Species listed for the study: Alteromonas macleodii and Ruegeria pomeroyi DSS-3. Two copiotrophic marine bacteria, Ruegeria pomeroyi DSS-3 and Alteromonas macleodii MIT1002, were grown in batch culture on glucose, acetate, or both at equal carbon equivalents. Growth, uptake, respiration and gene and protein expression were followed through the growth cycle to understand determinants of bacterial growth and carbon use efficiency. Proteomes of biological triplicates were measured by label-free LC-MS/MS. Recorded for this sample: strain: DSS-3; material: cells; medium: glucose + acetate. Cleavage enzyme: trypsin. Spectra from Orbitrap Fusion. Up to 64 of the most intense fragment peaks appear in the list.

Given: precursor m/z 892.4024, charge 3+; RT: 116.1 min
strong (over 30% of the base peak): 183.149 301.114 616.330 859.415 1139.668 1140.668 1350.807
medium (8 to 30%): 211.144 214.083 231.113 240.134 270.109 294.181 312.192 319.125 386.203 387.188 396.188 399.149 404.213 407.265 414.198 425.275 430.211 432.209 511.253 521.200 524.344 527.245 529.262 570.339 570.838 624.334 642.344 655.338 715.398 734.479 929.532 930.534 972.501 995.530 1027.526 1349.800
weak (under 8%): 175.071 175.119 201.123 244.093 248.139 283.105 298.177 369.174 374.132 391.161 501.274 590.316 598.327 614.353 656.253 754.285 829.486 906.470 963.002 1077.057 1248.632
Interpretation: QFDFM(+15.99)SPWEGADYILPGDEKKEG
Probability: 60%
Not ruled out: another sequence or form, probability 40%
Observed mass: 2674.185 Da
Assignments:
248.139	a2
374.132	b3-NH3
391.161	b3
430.211	y8++
521.200	b4-NH3
590.316	y5
754.285	b6-H2O
859.415	y8
972.501	y9
Looks chimeric with: SSGSLPIPITIVPGDLSK, charge 2, m/z 891.01; its peaks: b2 175.071, b4 319.125, b5 432.209, b6 529.262, y6 616.330, b7 642.344, y7 715.398, y9 929.532, y11 1139.668, y13 1349.800